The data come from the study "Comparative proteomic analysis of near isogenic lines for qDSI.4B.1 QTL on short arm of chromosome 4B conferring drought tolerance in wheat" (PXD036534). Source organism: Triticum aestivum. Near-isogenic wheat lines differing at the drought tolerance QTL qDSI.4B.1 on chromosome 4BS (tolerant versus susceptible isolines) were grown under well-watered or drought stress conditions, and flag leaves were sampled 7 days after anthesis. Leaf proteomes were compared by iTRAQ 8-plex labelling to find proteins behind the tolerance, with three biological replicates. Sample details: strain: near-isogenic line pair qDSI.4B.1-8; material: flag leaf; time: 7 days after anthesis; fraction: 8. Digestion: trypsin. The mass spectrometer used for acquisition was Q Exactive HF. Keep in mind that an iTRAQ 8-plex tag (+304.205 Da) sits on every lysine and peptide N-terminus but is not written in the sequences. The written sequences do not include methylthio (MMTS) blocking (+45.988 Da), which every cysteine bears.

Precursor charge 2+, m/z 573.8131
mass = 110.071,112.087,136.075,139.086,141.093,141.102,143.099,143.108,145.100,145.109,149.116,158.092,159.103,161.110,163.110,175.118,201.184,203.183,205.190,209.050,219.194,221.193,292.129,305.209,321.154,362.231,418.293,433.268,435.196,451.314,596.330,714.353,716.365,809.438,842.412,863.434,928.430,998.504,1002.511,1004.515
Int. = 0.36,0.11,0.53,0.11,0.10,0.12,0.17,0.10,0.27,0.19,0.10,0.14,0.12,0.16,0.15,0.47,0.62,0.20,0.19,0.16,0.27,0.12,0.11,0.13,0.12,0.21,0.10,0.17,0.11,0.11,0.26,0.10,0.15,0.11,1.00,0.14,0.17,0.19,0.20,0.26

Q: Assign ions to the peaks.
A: 112.087 is R-NH3 immonium | 136.075 is Y immonium | 158.092 is y1-NH3+ | 175.118 is y1+ | 305.209 is tag ion | 321.154 is y2-NH3+ | 362.231 is b1+ | 433.268 is b2+ | 435.196 is y3-NH3+ | 596.330 is b3+ | 714.353 is y5+ | 809.438 is b5+

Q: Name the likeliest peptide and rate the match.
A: GAYVNYR
Confidence: almost certain

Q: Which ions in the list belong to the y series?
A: y1 and y5.

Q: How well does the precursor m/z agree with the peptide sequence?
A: A theoretical m/z of 573.8141 puts the error at -1.7 ppm.